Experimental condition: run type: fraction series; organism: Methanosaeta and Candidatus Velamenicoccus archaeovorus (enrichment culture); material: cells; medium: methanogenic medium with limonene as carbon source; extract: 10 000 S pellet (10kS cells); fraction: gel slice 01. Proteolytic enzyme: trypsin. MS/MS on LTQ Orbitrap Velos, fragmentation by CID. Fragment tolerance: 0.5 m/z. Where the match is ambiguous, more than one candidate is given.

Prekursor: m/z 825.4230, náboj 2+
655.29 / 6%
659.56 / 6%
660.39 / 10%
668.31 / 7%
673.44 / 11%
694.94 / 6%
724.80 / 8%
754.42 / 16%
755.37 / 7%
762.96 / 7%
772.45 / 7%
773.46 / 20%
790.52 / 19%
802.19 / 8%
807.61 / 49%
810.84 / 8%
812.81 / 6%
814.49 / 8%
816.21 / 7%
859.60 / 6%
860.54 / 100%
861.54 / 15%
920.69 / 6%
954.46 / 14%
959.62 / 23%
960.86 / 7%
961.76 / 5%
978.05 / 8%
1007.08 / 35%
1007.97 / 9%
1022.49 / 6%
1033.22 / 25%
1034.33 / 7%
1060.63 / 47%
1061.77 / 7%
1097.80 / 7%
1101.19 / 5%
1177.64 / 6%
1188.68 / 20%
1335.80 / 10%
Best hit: ENAFQTVSLDDLLGK, 99%
PTMs: none; Elemental formula: C72H116N18O26; Monoisotopic mass: 1648.8308 Da; Bonds covered: 7 of 14; Stretches of unproven order: E1-A3, D10-K15
Assignments: y(8) 860.54, y(10) 1060.63, y(9) 959.62, y(7) 773.46, y(11) 1188.68, b(7) 790.52, y(8) iso1 861.54, b(6)-H2O 673.44, y(6) 660.39, y(12) 1335.80, b(7)-H2O 772.45, y(10) iso1 1061.77, y(12)++ 668.31